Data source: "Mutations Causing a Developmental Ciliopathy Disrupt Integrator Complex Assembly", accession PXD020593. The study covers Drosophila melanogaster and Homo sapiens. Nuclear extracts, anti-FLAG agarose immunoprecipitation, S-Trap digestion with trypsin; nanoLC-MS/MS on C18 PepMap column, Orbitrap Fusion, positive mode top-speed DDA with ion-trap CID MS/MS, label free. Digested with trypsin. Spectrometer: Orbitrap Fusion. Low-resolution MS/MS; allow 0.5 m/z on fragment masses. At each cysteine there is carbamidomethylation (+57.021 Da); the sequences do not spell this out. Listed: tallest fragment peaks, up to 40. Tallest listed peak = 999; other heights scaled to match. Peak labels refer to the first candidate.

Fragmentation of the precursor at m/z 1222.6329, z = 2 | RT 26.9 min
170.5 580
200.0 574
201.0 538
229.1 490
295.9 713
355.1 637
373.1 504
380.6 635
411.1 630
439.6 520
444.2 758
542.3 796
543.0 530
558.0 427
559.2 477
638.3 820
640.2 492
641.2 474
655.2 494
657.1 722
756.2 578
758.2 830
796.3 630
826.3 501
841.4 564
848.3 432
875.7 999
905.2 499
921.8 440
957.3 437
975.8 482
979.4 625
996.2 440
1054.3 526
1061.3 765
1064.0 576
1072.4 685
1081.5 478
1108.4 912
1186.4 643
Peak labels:
  444.2 y4
  638.3 y6
  411.1 b3
  558.0 b4
  657.1 b5
  756.2 b6
Top hit: SHWFVVEGVQPTVPENPPPLSK
Match probability: 90%
Modified residues: none | Formula: C114H170N28O32 | Precursor error: -1.0 ppm | Bond coverage: 6 of 21 | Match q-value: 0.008 | Protein: Transcription initiation factor TFIID subunit 6 (Taf6, P49847) | Neutral mass: 2443.251 Da